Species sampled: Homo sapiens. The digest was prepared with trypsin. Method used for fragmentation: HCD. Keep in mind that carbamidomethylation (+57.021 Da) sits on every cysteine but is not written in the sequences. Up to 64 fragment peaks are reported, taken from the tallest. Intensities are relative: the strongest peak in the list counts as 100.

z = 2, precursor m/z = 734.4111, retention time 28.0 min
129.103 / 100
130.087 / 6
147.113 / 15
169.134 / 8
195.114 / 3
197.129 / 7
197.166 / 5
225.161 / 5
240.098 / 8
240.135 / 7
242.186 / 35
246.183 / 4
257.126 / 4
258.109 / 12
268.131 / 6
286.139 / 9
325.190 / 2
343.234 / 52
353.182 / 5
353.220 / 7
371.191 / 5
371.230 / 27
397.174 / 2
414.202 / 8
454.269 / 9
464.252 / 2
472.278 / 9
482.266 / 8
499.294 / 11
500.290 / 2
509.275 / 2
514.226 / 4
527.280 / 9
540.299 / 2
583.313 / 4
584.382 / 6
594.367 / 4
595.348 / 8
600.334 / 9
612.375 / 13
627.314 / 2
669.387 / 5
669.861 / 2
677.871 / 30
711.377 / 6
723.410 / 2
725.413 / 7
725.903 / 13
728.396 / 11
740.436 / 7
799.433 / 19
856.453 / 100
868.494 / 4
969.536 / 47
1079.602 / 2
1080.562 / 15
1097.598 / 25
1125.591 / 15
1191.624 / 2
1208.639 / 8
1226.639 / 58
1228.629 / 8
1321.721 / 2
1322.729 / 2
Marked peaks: y1 = 147.113 | y2 = 246.183 | y3 = 343.234 | y4 = 472.278 | y5 = 600.334 | y6 = 728.396 | y7 = 799.433 | y8 = 856.453 | y9 = 969.536 | y10 = 1097.598 | y11 = 1226.639 | y12^2 = 677.871 | b2 = 242.186 | b3 = 371.230 | b4 = 499.294 | b5 = 612.375 | b6 = 669.387 | b7 = 740.436 | b8 = 868.494 | b10 = 1125.591 | b12 = 1321.721 | y1-H2O = 129.103 | y1-NH3 = 130.087 | y4-H2O = 454.269 | y5-NH3 = 583.313 | y6-NH3 = 711.377 | y10-NH3 = 1080.562 | y10-H2O^2 = 540.299 | y11-H2O = 1208.639 | b2-NH3 = 225.161 | b3-H2O = 353.220 | b4-NH3 = 482.266 | b5-H2O = 594.367 | b5-NH3 = 595.348 | b7-NH3 = 723.410 | a5 = 584.382 | precursor-H2O^2 = 725.413 | precursor-NH3^2 = 725.903 | int(PV-CO) = 169.134 | int(PV) = 197.129 | int(EQ-H2O) = 240.098 | int(QQ) = 257.126 | int(EQ) = 258.109 | int(EQL-H2O) = 353.182 | int(EQL) = 371.191 | b12 13C = 1322.729
Possible identities:
- LKEQLGAQQEPVK: secure, 99%
Mods: none
Theoretical neutral mass: 1466.8093 Da
Error: -1.1 ppm
Bond coverage: 12 of 12
Protein match: CASP8 and FADD-like apoptosis regulator (CFLAR, O15519)
Residues: 213-225
Species: Homo sapiens